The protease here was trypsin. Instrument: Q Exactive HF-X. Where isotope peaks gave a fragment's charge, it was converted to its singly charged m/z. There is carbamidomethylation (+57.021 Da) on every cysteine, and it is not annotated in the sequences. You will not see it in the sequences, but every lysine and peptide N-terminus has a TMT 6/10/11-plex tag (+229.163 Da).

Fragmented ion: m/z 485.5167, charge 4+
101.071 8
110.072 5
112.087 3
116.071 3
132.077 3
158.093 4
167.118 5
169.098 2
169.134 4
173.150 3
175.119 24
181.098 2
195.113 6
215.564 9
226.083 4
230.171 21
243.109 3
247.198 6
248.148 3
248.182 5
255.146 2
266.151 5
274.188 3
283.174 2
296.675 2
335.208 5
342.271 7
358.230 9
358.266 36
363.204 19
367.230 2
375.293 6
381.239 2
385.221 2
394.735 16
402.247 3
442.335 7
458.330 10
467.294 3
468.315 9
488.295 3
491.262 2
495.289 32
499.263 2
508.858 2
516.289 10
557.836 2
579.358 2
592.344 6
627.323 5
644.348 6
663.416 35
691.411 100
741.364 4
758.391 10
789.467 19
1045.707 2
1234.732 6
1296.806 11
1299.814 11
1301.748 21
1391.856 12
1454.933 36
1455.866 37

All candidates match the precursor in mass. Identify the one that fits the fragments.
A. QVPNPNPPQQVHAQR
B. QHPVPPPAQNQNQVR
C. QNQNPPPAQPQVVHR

The answer is QHPVPPPAQNQNQVR, option B. Looking at matched b and y ions, we get 2 for A, 13 for B and 3 for C.

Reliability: very strong, 99%
Explained peaks: y1 175.119, y2 274.188, y3 402.247, y4 516.289, y5 644.348, y6 758.391, b1 358.230, b2 495.289, b2(2+) 248.148, b3 592.344, b3(2+) 296.675, b4 691.411, b5(2+) 394.735, y1-NH3 158.093, y3-NH3 385.221, y4-NH3 499.263, y5-NH3 627.323, y6-NH3 741.364, a2 467.294, a4 663.416, internal-PPA 266.151, internal-PPPA 363.204, internal-PPPAQ 491.262, imm(Q) 101.071, imm(H) 110.072, imm(R-NH3) 112.087, whole tag 230.171